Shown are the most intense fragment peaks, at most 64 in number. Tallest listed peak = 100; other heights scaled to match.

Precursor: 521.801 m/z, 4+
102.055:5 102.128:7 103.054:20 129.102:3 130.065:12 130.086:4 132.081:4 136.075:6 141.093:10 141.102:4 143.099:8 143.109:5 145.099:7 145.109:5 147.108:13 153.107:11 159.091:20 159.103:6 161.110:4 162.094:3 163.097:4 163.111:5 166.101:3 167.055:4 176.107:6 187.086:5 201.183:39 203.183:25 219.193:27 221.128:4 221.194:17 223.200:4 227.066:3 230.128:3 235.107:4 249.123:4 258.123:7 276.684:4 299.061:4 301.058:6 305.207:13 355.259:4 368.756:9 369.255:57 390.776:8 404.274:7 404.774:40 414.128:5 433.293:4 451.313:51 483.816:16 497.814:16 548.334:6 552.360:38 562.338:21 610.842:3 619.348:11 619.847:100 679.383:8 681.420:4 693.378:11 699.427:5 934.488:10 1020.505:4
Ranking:
  [iTRAQ8plex]-K[iTRAQ8plex]AWEDFFTK[iTRAQ8plex] 99%
Mods: an iTRAQ 8-plex tag on the N-terminus, an iTRAQ 8-plex tag on K1 and an iTRAQ 8-plex tag on K9 | Share of listed intensity explained: 52% | Bonds covered: 8 of 8 | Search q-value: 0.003 | Protein: Myoglobin (GLBB, A0A0V1HP80) | Protein positions: 129-137 | Taxon: Trichinella pseudospiralis | Measured neutral mass: 2083.175 Da | Order taken from the database: none
Peak identities: {"imm E": 102.055, "imm W": 159.091, "FT-CO internal": 221.128, "AW-CO internal": 230.128, "FT internal": 249.123, "AW internal": 258.123, "y2 2+": 276.684, "cleaved tag": 305.207, "b1 2+": 369.255, "b2 2+": 404.774, "y1": 451.313, "b3 2+": 497.814, "y2": 552.360, "b4 2+": 562.338, "b5-H2O 2+": 610.842, "b5 2+": 619.847, "y3-H2O": 681.420, "b6 2+": 693.378, "y3": 699.427}

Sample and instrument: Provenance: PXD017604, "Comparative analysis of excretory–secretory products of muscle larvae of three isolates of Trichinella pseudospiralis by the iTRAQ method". Sample: Trichinella pseudospiralis. Recorded for this sample: material: excretory-secretory products of muscle larvae; time: muscle larva stage; isolates mixed: USA, Australia, Russia (2 channels each). Protease for the digest: trypsin. Acquired on Q Exactive.